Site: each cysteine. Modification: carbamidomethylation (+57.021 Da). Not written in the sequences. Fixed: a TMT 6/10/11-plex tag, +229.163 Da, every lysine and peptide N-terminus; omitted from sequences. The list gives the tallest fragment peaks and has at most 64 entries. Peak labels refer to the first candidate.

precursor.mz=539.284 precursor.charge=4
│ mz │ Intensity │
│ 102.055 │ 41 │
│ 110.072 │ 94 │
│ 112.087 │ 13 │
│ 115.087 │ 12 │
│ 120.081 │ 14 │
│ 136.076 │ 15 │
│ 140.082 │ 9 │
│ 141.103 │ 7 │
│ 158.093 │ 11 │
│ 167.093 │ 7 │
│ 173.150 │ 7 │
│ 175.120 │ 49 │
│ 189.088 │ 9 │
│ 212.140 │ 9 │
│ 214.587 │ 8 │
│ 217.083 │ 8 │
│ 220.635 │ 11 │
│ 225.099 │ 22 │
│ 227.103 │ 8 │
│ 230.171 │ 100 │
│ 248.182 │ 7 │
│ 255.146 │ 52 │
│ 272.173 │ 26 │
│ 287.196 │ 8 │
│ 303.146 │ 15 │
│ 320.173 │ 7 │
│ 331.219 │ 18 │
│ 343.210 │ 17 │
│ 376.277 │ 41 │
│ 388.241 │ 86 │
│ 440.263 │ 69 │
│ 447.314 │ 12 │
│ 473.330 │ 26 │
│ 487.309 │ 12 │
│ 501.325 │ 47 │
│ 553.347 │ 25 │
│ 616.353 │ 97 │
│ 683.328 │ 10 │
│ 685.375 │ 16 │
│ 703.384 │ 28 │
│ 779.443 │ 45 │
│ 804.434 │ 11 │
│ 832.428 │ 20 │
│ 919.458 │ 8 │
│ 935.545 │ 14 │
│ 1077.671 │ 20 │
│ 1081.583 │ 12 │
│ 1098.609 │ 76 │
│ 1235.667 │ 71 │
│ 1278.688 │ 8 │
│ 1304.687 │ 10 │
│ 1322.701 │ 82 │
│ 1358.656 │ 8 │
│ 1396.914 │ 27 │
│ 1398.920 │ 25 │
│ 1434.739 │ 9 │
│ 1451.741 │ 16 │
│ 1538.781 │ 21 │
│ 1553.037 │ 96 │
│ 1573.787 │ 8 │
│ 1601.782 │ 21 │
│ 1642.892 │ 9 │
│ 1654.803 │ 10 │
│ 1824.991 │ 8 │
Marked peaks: y1 +R at 175.120; y2 +P at 272.173; y3 +A at 343.210; y4 +P at 440.263; y4^2 at 220.635; y5 +L at 553.347; y7 +PE at 779.443; y8 +R at 935.545; y9 +Y at 1098.609; y10 +H at 1235.667; y11 +S at 1322.701; y12 +E at 1451.741; y13 +S at 1538.781; b1 +T at 331.219; b2 +G at 388.241; b3 +L at 501.325; b4 +D at 616.353; b5 +S at 703.384; b6 +E at 832.428; b7 +S at 919.458; b12 at 1601.782; y1-NH3 at 158.093; y2-NH3 at 255.146; y9-NH3 at 1081.583; y11-H2O at 1304.687; b5-H2O at 685.375; b10-NH3 at 1358.656; a3 at 473.330; a6 at 804.434; a12 at 1573.787; int. SE-CO at 189.088; int. SE at 217.083; int. SH at 225.099; int. PE at 227.103; int. YR at 320.173; immonium E at 102.055; immonium H at 110.072; immonium R-NH3 at 112.087; immonium Y at 136.076; intact tag at 230.171
Putative peptide: TGLDSESHYRPELPAPR, probability 99%
Molecular formula: C91[13C]4H149N26[15N]O30
Calculated mass: 2153.1068 Da
Bonds covered: 15 of 16
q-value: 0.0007
Protein's organism: Homo sapiens
Neutral mass: 2153.107 Da
Residues whose order the peaks leave open: P11-E12

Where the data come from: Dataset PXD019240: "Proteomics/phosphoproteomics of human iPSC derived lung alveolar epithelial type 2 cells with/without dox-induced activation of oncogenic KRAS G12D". Sample organism: Homo sapiens. Recorded for this sample: strain: iPSC line with NKX2-1 GFP and SFTPC tdTomato reporters; material: iPSC-derived alveolar epithelial type 2 cells; genotype: doxycycline-inducible KRAS G12D in AAVS1; extract: whole proteome; tmt mix: doxycycline vs vehicle. Protein cleavage by trypsin. Instrument for these spectra: Q Exactive HF-X. Multiply charged fragments may be listed at their singly charged m/z, since the data were charge-deconvoluted.